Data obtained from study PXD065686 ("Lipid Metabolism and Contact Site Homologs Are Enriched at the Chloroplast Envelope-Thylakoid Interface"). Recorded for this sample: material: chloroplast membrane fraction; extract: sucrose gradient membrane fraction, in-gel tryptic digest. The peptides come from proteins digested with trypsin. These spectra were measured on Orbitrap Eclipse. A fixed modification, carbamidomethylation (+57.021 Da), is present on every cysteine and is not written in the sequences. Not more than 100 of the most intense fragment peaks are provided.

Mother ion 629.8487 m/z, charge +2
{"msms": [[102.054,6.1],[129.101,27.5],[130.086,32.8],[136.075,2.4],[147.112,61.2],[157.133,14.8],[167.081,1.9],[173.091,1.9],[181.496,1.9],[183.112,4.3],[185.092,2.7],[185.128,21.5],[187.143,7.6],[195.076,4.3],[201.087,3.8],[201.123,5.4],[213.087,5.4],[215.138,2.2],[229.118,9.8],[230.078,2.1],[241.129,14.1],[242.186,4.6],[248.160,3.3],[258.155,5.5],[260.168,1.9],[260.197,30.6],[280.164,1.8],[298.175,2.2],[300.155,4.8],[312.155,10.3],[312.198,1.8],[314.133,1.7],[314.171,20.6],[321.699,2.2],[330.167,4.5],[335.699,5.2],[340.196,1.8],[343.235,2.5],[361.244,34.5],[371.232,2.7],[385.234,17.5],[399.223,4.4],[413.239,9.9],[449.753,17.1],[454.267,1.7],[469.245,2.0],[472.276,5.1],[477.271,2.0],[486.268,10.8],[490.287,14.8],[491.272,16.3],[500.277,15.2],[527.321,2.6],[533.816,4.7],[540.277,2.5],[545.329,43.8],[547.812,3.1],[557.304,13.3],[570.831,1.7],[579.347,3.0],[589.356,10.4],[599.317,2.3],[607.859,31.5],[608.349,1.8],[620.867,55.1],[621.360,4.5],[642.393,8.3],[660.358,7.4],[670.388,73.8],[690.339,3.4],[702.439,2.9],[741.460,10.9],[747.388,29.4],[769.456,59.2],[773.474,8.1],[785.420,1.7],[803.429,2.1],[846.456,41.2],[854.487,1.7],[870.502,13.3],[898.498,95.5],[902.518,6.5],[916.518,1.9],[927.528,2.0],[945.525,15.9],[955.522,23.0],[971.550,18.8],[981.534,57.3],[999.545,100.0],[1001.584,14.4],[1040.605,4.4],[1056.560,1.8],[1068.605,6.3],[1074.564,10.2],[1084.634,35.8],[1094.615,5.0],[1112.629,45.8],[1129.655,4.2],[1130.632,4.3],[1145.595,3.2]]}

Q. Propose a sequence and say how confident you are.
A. LAQ[Deamidated]VVSDPSLTK
How sure: 0.99

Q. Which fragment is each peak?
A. 129.101 is y1-H2O; 130.086 is y1-NH3; 147.112 is y1; 157.133 is a2; 185.128 is b2; 248.160 is y2; 280.164 is int(PSL-H2O); 298.175 is int(PSL); 300.155 is int(AQ[Deamidated]V); 314.171 is b3; 343.235 is y3-H2O; 361.244 is y3; 399.223 is int(AQ[Deamidated]VV); 413.239 is b4; 527.321 is y5-H2O; 545.329 is y5; 660.358 is y6; 747.388 is y7; 846.456 is y8; 945.525 is y9; 1056.560 is y10-H2O; 1074.564 is y10; 1145.595 is y11

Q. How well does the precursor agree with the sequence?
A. The deviation from the calculated m/z of 629.8481 is +1.0 ppm.

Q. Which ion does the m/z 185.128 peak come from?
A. What appears at m/z 185.128 is b2, namely the first 2 residues (LA), charge 1+.

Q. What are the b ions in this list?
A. b2, b3 and b4.

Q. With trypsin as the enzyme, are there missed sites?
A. Missed sites: 0.